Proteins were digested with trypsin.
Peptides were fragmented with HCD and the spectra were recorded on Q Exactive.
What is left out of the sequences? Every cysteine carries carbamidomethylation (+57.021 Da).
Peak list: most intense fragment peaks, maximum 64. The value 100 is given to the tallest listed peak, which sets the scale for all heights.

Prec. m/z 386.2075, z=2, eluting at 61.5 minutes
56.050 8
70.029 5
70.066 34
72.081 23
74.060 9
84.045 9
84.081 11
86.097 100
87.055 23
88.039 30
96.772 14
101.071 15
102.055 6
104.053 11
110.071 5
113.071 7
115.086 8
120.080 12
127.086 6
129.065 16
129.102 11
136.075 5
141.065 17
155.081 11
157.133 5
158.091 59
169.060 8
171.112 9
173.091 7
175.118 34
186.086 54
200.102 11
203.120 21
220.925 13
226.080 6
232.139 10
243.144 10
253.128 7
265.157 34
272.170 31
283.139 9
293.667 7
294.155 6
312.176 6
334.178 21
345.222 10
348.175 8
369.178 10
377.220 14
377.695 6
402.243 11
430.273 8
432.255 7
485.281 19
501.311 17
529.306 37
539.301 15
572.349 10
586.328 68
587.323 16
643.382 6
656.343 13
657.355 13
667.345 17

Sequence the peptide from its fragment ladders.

The precursor ion at m/z 386.2075 carries charge 2+, so its neutral mass is 770.400 Da.

We read the y series from the C-terminus, starting from water plus a proton (19.018):
y1 175.118: +156.100 = R
y2 232.139: +57.021 = G
y3 345.222: +113.083 = L/I
y4 432.255: +87.033 = S
y5 529.306: +97.051 = P
y6 586.328: +57.022 = G
Beyond the last y ion, up to the whole peptide (MH+): 185.08 = maybe A + N, or G + Q; order not shown

Result: (185.08 Da)GPSLGR, incomplete where a mass is shown. Leu and Ile weigh the same, so both are written L.

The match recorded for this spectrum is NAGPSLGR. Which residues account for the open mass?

Gap 185.08 -> NA (185.080)
Total: 770.404 Da calculated, 770.400 Da from the precursor.

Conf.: 0.99
Identified fragments:
ion	m/z
immonium P	70.066
immonium L/I	86.097
a1+	87.055
AG-CO internal	101.071
GP-CO internal	127.086
AG internal	129.065
GP internal	155.081
a2+	158.091
b2-NH3+	169.060
LG internal	171.112
y1+	175.118
b2+	186.086
b3-NH3+	226.080
y2+	232.139
y5++	265.157
y6++	293.667
y3+	345.222
precursor-NH3++	377.695
y4+	432.255
y5+	529.306
y6+	586.328